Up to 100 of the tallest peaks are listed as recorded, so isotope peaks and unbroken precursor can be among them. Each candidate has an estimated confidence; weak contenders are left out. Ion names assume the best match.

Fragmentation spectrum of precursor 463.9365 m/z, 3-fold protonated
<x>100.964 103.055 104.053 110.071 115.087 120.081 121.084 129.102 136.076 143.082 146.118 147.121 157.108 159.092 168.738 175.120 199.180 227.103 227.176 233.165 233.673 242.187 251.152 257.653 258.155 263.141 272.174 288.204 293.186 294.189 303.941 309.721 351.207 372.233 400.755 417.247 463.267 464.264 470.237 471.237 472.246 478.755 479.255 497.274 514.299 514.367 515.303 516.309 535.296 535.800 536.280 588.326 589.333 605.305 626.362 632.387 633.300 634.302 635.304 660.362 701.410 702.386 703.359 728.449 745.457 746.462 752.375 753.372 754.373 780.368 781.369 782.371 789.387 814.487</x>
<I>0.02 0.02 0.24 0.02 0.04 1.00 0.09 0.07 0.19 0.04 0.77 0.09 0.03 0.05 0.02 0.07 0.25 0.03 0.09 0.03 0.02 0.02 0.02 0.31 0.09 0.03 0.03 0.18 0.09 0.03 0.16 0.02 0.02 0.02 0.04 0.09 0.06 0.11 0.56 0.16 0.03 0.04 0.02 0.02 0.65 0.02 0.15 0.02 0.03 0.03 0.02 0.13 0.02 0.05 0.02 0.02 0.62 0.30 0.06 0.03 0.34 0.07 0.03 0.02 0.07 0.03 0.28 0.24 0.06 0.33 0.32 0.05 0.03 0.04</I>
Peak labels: 104.053 imm(M) | 120.081 imm(F) | 121.084 imm(F) M+1 | 157.108 y1-H2O | 175.120 y1 | 242.187 b2 | 257.653 y4²⁺ | 258.155 y4²⁺ M+1 | 288.204 y2 | 417.247 y3 | 497.274 y4-NH3 | 514.299 y4 | 515.303 y4 M+1 | 516.309 y4 M+2 | 745.457 b7 | 746.462 b7 M+1 | 789.387 y7
Candidate sequences:
* LKVFLSGMPELR (99%)
Elemental formula: C64H108N16O16S; Calculated monoisotopic mass: 1388.7850 Da; Bond coverage: 7 of 11; From protein: AP-1 complex subunit mu-2 (Ap1m2, Q9WVP1); Protein's organism: Mus musculus

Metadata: Derived from Mus musculus. Recorded for this sample: genotype: wild type; health: healthy. Proteins were cut into peptides with trypsin. Fragmentation by HCD; spectra measured on Q Exactive HF-X.